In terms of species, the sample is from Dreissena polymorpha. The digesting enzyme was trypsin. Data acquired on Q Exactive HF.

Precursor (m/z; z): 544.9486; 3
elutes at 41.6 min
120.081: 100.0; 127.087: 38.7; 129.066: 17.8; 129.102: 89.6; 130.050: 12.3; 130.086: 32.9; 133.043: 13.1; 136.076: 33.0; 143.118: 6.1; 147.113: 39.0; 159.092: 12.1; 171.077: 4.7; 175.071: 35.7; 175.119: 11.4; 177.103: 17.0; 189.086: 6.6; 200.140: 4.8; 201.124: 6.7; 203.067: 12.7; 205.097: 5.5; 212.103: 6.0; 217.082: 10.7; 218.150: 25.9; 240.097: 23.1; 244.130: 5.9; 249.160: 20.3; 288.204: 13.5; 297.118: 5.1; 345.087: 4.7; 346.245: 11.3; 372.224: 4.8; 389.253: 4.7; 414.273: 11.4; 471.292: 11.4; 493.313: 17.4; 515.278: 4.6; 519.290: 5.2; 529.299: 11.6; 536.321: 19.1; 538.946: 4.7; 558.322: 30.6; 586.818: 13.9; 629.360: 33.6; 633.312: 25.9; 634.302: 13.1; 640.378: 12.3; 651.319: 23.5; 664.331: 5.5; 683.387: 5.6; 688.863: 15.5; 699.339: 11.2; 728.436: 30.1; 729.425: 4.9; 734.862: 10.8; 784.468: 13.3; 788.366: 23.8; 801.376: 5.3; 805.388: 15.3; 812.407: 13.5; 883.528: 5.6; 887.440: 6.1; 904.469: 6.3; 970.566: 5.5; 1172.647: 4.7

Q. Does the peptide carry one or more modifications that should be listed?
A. None.

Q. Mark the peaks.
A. 147.11 = y1 +K | 218.15 = y2 +A | 515.28 = y5 +PEA | 784.47 = y7 +IR | 883.53 = y8 +V | 970.57 = y9 +S | 529.30 = y10^2+ +S | 586.82 = y11^2+ +D | 688.86 = y13^2+ +GF | 129.10 = y1-18 | 130.09 = y1-17 | 200.14 = y2-18 | 201.12 = y2-17 | 240.10 = b2-17 | 297.12 = b3-17 | 699.34 = b13-18^2+ | 734.86 = b14-18^2+ | 538.95 = precursor-18^3+ | 120.08 = imm. F

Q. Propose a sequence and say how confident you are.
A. QQGFDSSVIRPEAAK
Confidence in the match: near certain, 99%

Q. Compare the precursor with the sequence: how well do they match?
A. The mass error is -1.7 ppm, as the calculated m/z is 544.9495.

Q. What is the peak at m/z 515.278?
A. For m/z 515.278, the assignment is y5: the last 5 residues (PEAAK), charge 1+.

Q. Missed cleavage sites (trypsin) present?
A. There are none.